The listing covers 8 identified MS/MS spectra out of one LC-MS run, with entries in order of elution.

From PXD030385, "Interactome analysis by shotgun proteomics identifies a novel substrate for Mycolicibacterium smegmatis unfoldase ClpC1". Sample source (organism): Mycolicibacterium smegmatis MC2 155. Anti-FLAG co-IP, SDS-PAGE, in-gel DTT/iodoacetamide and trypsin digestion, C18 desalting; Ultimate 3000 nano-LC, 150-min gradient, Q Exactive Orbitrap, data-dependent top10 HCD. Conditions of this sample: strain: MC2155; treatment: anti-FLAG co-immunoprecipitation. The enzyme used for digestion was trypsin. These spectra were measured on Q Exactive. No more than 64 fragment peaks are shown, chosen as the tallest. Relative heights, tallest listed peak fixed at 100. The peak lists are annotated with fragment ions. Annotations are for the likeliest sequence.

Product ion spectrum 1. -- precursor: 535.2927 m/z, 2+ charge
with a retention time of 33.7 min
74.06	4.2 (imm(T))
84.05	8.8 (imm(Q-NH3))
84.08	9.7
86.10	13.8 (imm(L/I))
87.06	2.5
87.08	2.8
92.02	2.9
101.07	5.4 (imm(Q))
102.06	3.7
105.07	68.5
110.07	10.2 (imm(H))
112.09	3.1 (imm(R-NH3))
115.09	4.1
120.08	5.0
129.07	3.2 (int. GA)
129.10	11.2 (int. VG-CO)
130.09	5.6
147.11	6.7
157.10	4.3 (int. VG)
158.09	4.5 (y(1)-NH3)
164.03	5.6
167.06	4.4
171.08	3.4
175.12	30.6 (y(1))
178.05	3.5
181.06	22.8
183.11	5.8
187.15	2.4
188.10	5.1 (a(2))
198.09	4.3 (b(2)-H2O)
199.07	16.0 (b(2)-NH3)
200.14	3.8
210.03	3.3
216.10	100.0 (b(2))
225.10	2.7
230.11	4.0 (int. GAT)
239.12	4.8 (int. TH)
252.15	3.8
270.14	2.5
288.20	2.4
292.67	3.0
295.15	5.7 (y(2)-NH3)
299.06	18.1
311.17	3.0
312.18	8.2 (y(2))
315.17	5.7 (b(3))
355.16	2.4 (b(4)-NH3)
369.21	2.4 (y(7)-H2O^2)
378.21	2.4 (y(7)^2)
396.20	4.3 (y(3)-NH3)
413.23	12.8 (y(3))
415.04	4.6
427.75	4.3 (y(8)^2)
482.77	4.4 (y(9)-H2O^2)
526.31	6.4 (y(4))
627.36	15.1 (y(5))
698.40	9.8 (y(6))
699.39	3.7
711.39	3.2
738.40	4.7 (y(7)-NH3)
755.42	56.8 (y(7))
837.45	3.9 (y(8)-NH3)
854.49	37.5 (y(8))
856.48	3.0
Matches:
#1 SQVGATITHR [confident, 99%]
Modified residues: none | Theoretical neutral mass: 1068.5676 Da | Precursor error: +3.0 ppm | Species: Mycolicibacterium smegmatis | Observed mass: 1068.571 Da

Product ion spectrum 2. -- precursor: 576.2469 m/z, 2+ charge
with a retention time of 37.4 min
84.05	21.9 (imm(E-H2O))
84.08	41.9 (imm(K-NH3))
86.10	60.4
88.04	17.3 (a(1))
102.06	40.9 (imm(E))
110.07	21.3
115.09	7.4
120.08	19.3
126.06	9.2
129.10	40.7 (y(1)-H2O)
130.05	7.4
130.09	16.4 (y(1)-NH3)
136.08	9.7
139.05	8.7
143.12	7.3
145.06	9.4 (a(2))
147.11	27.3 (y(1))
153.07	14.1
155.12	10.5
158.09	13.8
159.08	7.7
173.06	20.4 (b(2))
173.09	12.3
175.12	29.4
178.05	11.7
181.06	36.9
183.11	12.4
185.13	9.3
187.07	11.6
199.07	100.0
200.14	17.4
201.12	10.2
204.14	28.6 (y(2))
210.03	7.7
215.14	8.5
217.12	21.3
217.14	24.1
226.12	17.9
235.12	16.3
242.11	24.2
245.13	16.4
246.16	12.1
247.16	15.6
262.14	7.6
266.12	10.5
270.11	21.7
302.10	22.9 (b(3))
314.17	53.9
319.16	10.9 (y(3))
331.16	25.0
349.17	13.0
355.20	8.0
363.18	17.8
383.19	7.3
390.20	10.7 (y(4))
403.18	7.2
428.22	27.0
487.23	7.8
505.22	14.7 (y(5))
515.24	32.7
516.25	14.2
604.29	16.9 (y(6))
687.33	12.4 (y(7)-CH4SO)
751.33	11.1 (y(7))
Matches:
#1 DGEVM(+15.99)VDADGK [confident, 99%]
Modified residues: oxidation on M5 | Theoretical neutral mass: 1150.4812 Da | Precursor error: -1.7 ppm | Species: Mycolicibacterium smegmatis | Observed mass: 1150.479 Da

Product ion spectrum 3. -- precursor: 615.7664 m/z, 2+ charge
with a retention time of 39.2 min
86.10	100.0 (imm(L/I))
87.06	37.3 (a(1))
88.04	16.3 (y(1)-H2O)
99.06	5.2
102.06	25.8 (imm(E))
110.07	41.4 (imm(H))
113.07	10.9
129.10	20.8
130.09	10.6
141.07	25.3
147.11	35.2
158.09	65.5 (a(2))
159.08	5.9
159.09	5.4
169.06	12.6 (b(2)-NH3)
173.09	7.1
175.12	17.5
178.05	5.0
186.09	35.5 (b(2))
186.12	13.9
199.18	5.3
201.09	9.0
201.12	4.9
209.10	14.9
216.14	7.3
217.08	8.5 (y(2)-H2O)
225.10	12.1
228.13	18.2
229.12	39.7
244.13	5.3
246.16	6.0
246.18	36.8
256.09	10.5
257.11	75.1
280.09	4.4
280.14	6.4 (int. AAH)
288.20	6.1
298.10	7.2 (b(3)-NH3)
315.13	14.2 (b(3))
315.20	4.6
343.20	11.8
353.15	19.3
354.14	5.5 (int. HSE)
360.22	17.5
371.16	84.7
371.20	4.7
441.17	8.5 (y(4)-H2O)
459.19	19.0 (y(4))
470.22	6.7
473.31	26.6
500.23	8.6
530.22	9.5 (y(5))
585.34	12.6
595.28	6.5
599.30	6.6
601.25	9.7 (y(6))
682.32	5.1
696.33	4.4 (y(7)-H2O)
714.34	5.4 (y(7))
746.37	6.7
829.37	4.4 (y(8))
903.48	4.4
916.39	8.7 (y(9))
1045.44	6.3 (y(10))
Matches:
#1 NAESDLAAHSES [confident, 99%]
Modified residues: none | Theoretical neutral mass: 1229.5160 Da | Precursor error: +1.8 ppm | Species: Mycolicibacterium smegmatis | Observed mass: 1229.518 Da

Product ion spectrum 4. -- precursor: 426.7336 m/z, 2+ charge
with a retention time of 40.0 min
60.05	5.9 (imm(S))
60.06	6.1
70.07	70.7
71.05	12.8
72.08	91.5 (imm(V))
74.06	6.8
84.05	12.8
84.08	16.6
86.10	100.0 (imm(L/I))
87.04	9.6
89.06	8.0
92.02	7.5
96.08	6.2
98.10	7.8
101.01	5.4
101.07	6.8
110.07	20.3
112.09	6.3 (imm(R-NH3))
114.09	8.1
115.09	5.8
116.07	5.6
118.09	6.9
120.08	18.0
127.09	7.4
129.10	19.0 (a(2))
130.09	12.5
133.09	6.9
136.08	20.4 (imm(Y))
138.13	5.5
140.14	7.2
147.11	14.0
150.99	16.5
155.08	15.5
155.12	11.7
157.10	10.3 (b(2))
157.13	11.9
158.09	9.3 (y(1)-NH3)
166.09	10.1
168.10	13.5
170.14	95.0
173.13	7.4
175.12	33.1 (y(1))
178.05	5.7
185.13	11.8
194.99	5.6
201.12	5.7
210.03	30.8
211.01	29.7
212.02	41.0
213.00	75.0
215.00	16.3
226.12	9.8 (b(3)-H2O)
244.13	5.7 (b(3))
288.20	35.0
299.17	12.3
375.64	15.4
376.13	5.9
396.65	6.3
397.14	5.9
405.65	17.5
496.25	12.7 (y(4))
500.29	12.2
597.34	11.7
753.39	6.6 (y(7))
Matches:
#1 VGSIASYR [probable, 95%]
Modified residues: none | Theoretical neutral mass: 851.4501 Da | Precursor error: +3.0 ppm | Species: Mycolicibacterium smegmatis | Observed mass: 851.453 Da

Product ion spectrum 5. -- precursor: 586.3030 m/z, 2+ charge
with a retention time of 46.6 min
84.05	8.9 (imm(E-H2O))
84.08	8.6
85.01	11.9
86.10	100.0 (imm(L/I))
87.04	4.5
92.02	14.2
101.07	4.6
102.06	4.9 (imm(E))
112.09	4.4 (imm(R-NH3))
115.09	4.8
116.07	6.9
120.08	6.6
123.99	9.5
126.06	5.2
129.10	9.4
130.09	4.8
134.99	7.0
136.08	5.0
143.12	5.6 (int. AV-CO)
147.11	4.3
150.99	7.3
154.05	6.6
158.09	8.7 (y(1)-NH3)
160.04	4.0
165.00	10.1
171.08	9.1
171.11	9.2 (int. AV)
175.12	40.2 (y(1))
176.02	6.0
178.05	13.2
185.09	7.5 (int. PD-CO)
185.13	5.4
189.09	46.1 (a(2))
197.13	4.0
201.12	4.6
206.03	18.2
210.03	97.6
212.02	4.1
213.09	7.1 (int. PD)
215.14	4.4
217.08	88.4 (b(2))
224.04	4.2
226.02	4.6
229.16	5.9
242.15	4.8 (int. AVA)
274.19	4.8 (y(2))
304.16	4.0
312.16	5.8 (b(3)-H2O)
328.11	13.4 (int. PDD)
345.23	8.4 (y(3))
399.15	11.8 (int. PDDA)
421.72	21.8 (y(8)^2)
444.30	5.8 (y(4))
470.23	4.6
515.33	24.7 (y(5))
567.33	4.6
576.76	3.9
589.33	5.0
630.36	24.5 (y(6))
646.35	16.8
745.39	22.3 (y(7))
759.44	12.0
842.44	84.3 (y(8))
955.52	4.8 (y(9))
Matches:
#1 SEIPDDAVAVR [confident, 99%]
Modified residues: none | Theoretical neutral mass: 1170.5881 Da | Precursor error: +2.9 ppm | Species: Mycolicibacterium smegmatis | Observed mass: 1170.591 Da

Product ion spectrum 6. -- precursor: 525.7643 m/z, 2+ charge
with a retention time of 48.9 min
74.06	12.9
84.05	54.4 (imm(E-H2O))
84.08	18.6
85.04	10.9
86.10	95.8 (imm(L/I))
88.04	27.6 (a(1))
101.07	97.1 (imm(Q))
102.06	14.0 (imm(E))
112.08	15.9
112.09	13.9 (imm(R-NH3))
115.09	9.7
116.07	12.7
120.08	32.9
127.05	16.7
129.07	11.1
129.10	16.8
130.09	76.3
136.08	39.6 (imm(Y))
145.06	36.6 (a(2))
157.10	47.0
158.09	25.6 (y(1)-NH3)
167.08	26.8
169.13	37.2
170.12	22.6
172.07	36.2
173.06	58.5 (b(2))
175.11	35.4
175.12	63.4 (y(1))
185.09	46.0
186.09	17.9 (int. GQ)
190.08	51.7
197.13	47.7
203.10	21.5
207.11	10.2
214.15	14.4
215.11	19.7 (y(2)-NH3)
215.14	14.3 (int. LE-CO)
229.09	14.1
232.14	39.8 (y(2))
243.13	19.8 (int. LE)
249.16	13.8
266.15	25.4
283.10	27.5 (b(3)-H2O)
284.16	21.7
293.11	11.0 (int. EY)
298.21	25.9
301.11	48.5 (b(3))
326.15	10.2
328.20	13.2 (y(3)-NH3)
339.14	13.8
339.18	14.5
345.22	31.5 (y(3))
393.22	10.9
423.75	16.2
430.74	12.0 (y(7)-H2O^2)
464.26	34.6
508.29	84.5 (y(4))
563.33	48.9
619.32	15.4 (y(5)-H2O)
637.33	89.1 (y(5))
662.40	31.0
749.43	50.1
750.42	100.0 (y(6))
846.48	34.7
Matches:
#1 DGQLEYLGR [confident, 99%]
Modified residues: none | Theoretical neutral mass: 1049.5142 Da | Precursor error: -0.1 ppm | Observed mass: 1049.514 Da
Probably co-isolated: TTPSVVAFAR, 2+, precursor 524.79. Ions: b(2) 203.10, y(3) 393.22, y(4) 464.26, y(5) 563.33, y(6) 662.40, y(7) 749.43, y(8) 846.48

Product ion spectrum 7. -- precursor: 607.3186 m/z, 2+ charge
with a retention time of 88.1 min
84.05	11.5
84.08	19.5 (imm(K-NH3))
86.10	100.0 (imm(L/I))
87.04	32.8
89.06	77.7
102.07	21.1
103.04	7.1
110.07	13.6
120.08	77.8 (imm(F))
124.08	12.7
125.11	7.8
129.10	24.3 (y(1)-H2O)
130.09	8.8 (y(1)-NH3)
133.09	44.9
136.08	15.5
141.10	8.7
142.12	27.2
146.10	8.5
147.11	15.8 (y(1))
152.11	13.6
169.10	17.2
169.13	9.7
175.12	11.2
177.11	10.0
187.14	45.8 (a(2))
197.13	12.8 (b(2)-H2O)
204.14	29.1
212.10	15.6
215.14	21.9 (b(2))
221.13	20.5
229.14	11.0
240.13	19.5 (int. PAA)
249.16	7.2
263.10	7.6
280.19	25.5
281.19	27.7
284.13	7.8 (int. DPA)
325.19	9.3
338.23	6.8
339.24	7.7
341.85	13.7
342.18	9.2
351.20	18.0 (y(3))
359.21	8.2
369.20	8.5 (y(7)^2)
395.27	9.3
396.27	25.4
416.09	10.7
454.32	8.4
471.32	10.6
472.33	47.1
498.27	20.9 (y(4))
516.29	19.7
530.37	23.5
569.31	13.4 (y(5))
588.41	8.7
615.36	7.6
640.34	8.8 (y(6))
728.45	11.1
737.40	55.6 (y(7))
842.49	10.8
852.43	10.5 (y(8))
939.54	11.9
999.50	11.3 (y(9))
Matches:
#1 LTFDPAAFGFK [confident, 99%]
Modified residues: none | Theoretical neutral mass: 1212.6179 Da | Precursor error: +3.9 ppm | Species: Mycolicibacterium smegmatis | Observed mass: 1212.623 Da

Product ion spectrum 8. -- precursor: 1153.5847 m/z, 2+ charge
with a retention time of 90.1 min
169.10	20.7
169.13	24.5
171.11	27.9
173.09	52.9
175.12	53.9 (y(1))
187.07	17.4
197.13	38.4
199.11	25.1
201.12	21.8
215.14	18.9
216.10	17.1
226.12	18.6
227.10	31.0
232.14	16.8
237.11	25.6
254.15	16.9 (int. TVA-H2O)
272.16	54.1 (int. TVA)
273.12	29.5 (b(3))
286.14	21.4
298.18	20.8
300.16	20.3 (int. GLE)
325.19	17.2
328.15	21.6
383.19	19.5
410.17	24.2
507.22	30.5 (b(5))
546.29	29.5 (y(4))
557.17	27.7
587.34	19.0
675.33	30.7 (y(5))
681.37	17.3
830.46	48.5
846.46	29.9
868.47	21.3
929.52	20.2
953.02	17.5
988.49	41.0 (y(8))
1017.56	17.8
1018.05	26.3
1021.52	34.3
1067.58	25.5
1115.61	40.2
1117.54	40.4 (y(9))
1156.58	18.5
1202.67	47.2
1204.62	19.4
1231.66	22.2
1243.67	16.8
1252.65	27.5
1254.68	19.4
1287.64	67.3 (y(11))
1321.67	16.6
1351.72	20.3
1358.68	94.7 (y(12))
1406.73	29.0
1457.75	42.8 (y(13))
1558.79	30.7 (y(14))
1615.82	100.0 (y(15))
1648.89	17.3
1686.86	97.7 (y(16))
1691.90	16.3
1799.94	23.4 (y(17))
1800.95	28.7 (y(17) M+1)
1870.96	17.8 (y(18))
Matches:
#1 GSQYAIAGTVAGLEALEEEIER [confident, 99%]
Modified residues: none | Theoretical neutral mass: 2305.1438 Da | Precursor error: +4.8 ppm | Species: Mycolicibacterium smegmatis | Observed mass: 2305.155 Da